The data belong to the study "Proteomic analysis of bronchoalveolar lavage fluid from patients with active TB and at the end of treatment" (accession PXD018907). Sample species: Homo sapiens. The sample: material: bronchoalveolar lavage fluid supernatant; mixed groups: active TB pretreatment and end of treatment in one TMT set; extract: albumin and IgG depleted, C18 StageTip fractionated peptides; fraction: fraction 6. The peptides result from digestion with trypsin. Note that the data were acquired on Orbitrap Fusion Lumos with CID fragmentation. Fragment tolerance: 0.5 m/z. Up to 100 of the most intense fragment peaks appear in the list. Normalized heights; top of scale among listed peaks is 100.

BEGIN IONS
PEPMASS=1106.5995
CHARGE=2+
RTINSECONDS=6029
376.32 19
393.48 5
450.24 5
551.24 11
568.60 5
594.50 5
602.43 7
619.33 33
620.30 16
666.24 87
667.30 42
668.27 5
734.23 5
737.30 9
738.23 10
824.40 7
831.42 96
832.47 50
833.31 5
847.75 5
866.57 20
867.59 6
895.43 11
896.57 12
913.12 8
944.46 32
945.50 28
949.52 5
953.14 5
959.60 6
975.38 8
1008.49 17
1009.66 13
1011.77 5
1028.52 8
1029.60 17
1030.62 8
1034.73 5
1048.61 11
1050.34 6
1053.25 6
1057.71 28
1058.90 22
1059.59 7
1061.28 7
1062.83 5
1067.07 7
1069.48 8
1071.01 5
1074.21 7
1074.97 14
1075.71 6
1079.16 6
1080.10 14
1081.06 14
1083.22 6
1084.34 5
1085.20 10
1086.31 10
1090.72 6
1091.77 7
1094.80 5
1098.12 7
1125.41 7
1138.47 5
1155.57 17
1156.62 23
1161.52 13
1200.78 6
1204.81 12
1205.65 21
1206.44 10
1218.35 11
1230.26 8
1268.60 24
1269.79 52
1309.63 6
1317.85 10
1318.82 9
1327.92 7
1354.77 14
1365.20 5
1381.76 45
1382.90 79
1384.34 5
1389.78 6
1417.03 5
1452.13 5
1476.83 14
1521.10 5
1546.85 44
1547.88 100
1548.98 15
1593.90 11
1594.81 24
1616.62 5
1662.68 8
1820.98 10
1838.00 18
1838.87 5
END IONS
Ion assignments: y1 (376.32); b3 (551.24); y3 (619.33); y3 isotope (620.30); b4 (666.24); b4 isotope (667.30); y4 (734.23); b5 (737.30); b6 (824.40); y5 (831.42); y5 isotope (832.47); b7 (895.43); y6 (944.46); b8 (1008.49); b8 isotope (1009.66); y7 (1057.71); y7 isotope (1058.90); b9-NH3 (1138.47); b9 (1155.57); y8 (1204.81); b10 (1268.60); y9 (1317.85); y9 isotope (1318.82); b11 (1381.76); y12 (1546.85); b13 (1593.90)
Candidate sequences:
1) (+229.16)-YTGN(+0.98)ASALFILPDQDK(+229.16) 98%
Modified residues: a TMT 6/10/11-plex tag on the N-terminus, deamidation on N4 and a TMT 6/10/11-plex tag on K16; Molecular formula: C95[13C]8H160N20[15N]2O31; Mass error: +0.7 ppm; Share of listed intensity explained: 44%; Backbone bonds with an ion: 12 of 15; Source protein: Alpha-1-antichymotrypsin (SERPINA3, P01011); Organism: Homo sapiens; Precursor neutral mass: 2211.184 Da; Order not shown by the fragments: Y1-G3, Q14-D15